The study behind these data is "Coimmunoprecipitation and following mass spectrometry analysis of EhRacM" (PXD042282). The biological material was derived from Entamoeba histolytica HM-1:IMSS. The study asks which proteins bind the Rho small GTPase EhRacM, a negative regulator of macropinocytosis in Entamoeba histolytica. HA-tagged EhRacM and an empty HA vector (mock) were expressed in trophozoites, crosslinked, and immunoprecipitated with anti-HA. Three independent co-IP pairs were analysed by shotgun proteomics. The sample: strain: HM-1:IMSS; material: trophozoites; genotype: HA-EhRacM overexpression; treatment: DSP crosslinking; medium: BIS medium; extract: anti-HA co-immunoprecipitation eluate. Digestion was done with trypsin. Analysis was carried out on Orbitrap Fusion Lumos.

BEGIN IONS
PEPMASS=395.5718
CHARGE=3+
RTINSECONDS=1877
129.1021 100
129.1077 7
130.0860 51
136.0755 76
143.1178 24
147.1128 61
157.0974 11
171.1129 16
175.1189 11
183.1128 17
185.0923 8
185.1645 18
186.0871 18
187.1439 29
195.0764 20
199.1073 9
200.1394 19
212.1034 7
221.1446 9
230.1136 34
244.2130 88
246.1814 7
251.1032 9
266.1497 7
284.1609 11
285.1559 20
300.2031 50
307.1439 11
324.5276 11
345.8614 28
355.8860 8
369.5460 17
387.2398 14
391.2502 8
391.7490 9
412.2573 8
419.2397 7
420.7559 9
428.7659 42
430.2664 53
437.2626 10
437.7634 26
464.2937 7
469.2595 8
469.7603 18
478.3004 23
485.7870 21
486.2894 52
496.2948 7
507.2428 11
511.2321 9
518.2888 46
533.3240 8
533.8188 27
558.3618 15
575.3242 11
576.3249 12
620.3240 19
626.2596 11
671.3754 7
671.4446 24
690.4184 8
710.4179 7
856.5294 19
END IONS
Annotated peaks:
129.1021 y1-H2O
147.1128 y1
430.2664 y4
130.0860 y1-NH3
428.7659 y8++
230.1136 b2
533.8188 y10-NH3++
671.4446 y6
478.3004 y9++
285.1559 int(QVG)
856.5294 y8
558.3618 y5
284.1609 int(PSV)
412.2573 y4-H2O
391.2502 y7-H2O++
533.3240 y10-H2O++
266.1497 int(PSV-H2O)
246.1814 y2
212.1034 b2-H2O
Hits:
1) TQVGQLKPSVK (confidence 99%)
Mass error: +0.9 ppm
Bond coverage: 7 of 10
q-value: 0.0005
Taxon: Entamoeba histolytica